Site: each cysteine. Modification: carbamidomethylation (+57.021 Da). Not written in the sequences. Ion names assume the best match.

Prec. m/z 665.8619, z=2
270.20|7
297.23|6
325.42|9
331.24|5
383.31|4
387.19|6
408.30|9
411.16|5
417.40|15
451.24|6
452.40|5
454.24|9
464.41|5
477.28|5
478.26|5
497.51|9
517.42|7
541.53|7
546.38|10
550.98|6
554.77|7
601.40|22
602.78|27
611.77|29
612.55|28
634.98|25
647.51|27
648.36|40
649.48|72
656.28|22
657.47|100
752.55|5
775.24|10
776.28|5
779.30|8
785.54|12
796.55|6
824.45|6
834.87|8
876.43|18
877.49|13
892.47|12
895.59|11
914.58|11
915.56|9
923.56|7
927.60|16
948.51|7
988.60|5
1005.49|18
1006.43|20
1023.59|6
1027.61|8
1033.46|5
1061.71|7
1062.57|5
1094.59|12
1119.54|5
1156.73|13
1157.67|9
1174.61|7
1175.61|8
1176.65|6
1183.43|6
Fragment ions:
mz,ion
417.40,y3
546.38,y4
948.51,y7
1061.71,y8
1174.61,y9
270.20,b2
383.31,b3
785.54,b6
914.58,b7
1027.61,b8
1156.73,b9
1062.57,y8 iso1
Candidate sequences: {"RLLLCEELER": "confident"}
Elemental formula: C56H99N17O18S | Share of listed intensity explained: 13% | Bond coverage: 7 of 9 | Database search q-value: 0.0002 | Protein: BTB/POZ domain-containing protein KCTD3 (KCTD3, Q9Y597)

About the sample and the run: The sample comes from Homo sapiens. Recorded for this sample: strain: MCF-7; material: cells; extract: immunoprecipitate, in-gel trypsin digest. Digest: trypsin. Fragment masses are of low resolution, good to about 0.5 m/z.